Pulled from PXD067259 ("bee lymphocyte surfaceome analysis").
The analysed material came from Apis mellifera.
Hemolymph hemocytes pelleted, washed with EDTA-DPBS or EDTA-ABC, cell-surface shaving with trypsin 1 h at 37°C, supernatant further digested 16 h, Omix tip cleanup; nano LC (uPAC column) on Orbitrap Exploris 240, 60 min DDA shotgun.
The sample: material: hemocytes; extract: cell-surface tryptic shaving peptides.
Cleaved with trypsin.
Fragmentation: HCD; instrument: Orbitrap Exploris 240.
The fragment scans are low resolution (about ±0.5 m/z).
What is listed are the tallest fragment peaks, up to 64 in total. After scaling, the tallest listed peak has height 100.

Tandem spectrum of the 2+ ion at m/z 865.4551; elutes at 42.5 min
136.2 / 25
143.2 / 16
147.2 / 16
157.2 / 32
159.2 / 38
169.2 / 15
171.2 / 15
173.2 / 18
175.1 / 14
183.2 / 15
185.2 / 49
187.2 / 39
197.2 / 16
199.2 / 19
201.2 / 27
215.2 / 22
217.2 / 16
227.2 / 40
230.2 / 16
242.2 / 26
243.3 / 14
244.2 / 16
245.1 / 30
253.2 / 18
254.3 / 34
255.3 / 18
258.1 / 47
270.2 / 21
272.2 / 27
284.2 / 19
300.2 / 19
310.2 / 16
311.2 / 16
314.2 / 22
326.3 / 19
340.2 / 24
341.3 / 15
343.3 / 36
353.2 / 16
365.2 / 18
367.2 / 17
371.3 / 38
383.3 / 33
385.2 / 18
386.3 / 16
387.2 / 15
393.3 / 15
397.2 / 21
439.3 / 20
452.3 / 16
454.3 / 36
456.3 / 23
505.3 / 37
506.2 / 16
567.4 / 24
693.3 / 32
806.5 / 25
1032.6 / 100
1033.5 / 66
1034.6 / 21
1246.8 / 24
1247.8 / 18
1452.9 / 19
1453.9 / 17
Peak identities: 147.2 = y1, 505.3 = y4, 693.3 = y6, 806.5 = y7, 1032.6 = y9, 1246.8 = y11, 185.2 = b2, 314.2 = b3, 371.3 = b4, 353.2 = b4-H2O, 567.4 = b6-H2O, 157.2 = a2, 343.3 = a4, 456.3 = a5, 506.2 = y4 isotope, 1033.5 = y9 isotope, 1247.8 = y11 isotope
ID: IAEGITLPELGMTQEK
How sure: 0.99
Close rivals: none found
Mods: none; Precursor mass error: -0.7 ppm; Source protein: Pyruvate carboxylase (412876, A0A7M7H120); Taxon: Apis mellifera; Neutral mass: 1728.896 Da